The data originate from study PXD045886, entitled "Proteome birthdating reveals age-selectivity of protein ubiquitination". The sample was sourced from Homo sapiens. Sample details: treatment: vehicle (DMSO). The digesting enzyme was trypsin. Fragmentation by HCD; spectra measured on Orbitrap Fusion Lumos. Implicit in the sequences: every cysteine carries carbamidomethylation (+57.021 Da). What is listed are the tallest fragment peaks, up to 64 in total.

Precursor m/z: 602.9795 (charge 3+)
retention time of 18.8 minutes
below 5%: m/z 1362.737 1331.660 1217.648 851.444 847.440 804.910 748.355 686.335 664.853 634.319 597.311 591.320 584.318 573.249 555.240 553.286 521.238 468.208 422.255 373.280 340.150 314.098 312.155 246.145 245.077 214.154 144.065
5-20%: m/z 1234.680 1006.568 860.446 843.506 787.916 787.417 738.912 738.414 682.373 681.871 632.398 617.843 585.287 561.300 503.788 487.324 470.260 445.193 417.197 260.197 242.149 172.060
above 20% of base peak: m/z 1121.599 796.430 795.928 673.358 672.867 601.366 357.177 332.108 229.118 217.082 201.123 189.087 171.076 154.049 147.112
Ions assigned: 189.087 a2, 217.082 b2, 796.430 y12++ iso1, 795.928 y12++, 332.108 b3, 357.177 int DIQ, 673.358 y10-NH3++, 147.112 y1, 201.123 int DI-CO, 1121.599 y8, 672.867 y10-H2O++, 601.366 y5, 229.118 int DI, 1234.680 y9, 260.197 y2, 1006.568 y7, 503.788 y7++, 843.506 y6, 617.843 y9++, 682.373 y10++ iso1, 681.871 y10++, 242.149 int IQ, 787.916 y12-NH3++ iso1, 860.446 y13++, 561.300 y8++, 487.324 y4, 738.414 y11++, 445.193 b4, 470.260 int DIQL, 417.197 a4, 787.417 y12-NH3++, 373.280 y3, 573.249 b5, 214.154 int IQ-CO, 521.238 int DYK(gg), 1362.737 y10, 422.255 y6++, 1217.648 y9-NH3, 686.335 b6, 314.098 b3-H2O, 555.240 b5-H2O, 634.319 int LDYK(gg), 851.444 y13-H2O++, 245.077 int ED, 584.318 int K(gg)NNI
First choice: SEDIQLDYK(gg)NNILK 99%
Calculated mass: 1805.9159 Da; Precursor error: +0.4 ppm; Explained intensity: 86%; Bond coverage: 13 of 13; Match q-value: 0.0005; From protein: Matrix remodeling-associated protein 8 (MXRA8, Q9BRK3); Location: 402-415; Species: Homo sapiens; Measured neutral mass: 1805.917 Da; Stretches of unproven order: none